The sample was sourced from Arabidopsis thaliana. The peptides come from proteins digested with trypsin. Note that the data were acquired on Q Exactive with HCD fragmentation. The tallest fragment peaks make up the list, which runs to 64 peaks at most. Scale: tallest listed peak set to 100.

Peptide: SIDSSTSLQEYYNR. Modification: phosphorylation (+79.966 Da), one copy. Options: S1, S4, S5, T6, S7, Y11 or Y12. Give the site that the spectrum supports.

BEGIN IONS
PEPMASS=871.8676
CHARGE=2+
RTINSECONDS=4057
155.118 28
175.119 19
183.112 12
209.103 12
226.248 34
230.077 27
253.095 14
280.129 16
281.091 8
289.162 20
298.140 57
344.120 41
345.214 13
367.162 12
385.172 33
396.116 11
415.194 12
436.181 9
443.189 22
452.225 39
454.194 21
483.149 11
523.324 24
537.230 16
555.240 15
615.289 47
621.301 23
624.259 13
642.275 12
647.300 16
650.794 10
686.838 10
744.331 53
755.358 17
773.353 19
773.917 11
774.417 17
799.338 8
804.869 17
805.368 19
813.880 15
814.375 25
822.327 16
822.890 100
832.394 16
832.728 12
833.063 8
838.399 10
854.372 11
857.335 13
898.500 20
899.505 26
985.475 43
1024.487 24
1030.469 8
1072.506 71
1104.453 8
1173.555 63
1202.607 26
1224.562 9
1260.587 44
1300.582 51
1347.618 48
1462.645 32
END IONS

Fits S1, not S4: b3 at 396.116, y11 at 1347.618 and y12 at 1462.645. y10 at 1260.587, y11 at 1347.618 and y12 at 1462.645: consistent with S1, not with S5. A modification at S1 accounts for y9 at 1173.555, y10 at 1260.587 and y11 at 1347.618, whereas one at T6 does not. The site is S1, and the peptide is written S[Phospho]IDSSTSLQEYYNR.

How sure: firm, 99%
Interpreted peaks: y1 at 175.119, y2 at 289.162, y3 at 452.225, y4 at 615.289, y5 at 744.331, y7 at 985.475, y8 at 1072.506, y9 at 1173.555, y10 at 1260.587, y11 at 1347.618, y12 at 1462.645, b2 at 281.091, b3 at 396.116, b4 at 483.149, y6-H2O at 854.372, b2-H3PO4 at 183.112, b3-H3PO4 at 298.140, b4-H3PO4 at 385.172, b10-H3PO4 at 1030.469, a2 at 253.095